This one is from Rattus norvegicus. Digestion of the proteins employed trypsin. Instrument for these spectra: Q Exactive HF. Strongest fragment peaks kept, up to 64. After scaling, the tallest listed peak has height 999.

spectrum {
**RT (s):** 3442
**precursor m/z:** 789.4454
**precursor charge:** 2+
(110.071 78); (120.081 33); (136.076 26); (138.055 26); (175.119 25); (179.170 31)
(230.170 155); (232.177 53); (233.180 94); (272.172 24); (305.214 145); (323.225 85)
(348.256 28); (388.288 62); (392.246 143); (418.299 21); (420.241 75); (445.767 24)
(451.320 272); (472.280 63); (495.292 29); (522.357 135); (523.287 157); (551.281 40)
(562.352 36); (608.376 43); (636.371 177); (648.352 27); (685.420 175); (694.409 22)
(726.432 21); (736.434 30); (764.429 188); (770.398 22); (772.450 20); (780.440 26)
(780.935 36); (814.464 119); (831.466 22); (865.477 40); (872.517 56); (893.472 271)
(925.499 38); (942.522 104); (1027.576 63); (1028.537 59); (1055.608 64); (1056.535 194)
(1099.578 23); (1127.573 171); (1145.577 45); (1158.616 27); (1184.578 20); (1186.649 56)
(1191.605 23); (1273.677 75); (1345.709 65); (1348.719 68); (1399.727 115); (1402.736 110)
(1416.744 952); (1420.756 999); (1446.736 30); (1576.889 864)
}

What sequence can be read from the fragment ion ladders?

The neutral mass calculated from the precursor m/z 789.4454 and charge 2+ is 1576.876 Da.

y ladder (C-terminus first), start = water + proton (19.018):
y1 451.320: +432.302 = K(+304.21)
y2 522.357: +71.037 = A
y3 685.420: +163.063 = Y
y4 814.464: +129.044 = E
y5 942.522: +128.058 = Q
y6 1055.608: +113.086 = L/I
y7 1186.649: +131.041 = M
Intact peptide (MH+) less the final y ion: 391.23 = S with the terminal +304.21

From a start of one proton (1.007), the b ions read from the N-terminal end:
b1 392.246: +391.239 = S with the terminal +304.21
b2 523.287: +131.041 = M
b3 636.371: +113.084 = L/I
b4 764.429: +128.058 = Q
b5 893.472: +129.043 = E
b6 1056.535: +163.063 = Y
b7 1127.573: +71.038 = A
(MH+ - H2O) less the final b ion: 432.30 = K(+304.21)

[+304.2071]-SMLQEYAK[+304.2071] matches; calculated mass 1576.878 Da. The mass differences alone cannot distinguish L from I.

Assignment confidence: 0.99
Annotated peaks: 451.320 y1, 522.357 y2, 685.420 y3, 814.464 y4, 942.522 y5, 1055.608 y6, 1186.649 y7, 392.246 b1, 523.287 b2, 636.371 b3, 764.429 b4, 893.472 b5, 1056.535 b6, 1127.573 b7, 925.499 y5-NH3, 495.292 a2, 608.376 a3, 736.434 a4, 865.477 a5, 1028.537 a6, 1099.578 a7, 780.440 precursor-H2O^2, 780.935 precursor-NH3^2, 136.076 immonium Y, 305.214 intact tag